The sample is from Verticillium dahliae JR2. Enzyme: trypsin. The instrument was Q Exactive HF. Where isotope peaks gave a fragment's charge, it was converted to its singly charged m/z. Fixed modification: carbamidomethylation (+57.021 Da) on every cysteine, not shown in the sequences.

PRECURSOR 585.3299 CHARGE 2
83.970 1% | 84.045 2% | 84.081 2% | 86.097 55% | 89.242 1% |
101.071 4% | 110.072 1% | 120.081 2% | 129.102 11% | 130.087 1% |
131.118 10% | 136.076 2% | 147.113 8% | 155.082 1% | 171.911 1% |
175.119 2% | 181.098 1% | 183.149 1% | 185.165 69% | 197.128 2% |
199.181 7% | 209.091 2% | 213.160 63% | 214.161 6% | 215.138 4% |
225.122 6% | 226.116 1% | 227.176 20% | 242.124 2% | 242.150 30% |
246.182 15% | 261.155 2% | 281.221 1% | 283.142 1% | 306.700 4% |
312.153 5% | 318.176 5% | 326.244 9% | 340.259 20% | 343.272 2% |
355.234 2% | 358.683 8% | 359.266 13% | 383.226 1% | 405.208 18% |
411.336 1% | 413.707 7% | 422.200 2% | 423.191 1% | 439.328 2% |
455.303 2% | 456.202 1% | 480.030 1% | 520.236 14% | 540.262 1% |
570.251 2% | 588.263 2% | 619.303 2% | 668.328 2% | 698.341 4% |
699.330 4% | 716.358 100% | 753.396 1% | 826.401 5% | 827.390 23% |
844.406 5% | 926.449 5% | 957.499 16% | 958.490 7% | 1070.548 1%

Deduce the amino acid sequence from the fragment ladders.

With a charge of 2+, the precursor at m/z 585.3299 amounts to 1168.645 Da as a neutral molecule.

y ions in order from the C-terminus, measured from water plus a proton (19.018):
y1 147.113: +128.095 = K
y2 261.155: +114.042 = N
y3 318.176: +57.021 = G
y4 405.208: +87.032 = S
y5 520.236: +115.028 = D
y6 619.303: +99.067 = V
y7 716.358: +97.055 = P
y8 844.406: +128.048 = Q
y9 957.499: +113.093 = L/I
Last y ion to MH+: 212.15 = a gap that could be L/I + V

b ions: N-terminus first, starting mass one proton (1.007):
b2 213.160: +212.153 = a gap that could be L/I + V
b3 326.244: +113.084 = L/I

The steps fix <212.153>LQPVDSGNK, where a mass stands for residues that they leave open. Any L could be I.

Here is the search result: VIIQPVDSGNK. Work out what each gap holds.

The gap of 212.153 is VI, calculated 212.152.
Peptide mass: 1168.645 Da (calculated).

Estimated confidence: 99%
Peak labels: 147.113 -> y1 | 261.155 -> y2 | 318.176 -> y3 | 405.208 -> y4 | 520.236 -> y5 | 619.303 -> y6 | 716.358 -> y7 | 358.683 -> y7^2 | 844.406 -> y8 | 957.499 -> y9 | 213.160 -> b2 | 326.244 -> b3 | 129.102 -> y1-18 | 130.087 -> y1-17 | 698.341 -> y7-18 | 699.330 -> y7-17 | 826.401 -> y8-18 | 827.390 -> y8-17 | 413.707 -> y8-18^2 | 185.165 -> a2 | 197.128 -> int(PV) | 199.181 -> int(II-28) | 226.116 -> int(QP) | 227.176 -> int(II) | 242.150 -> int(IQ) | 312.153 -> int(PVD) | 355.234 -> int(IIQ) | 570.251 -> int(PVDSGN) | 84.045 -> immonium Q-17 | 84.081 -> immonium K-17 | 86.097 -> immonium L/I | 101.071 -> immonium Q | 214.161 -> b2 iso1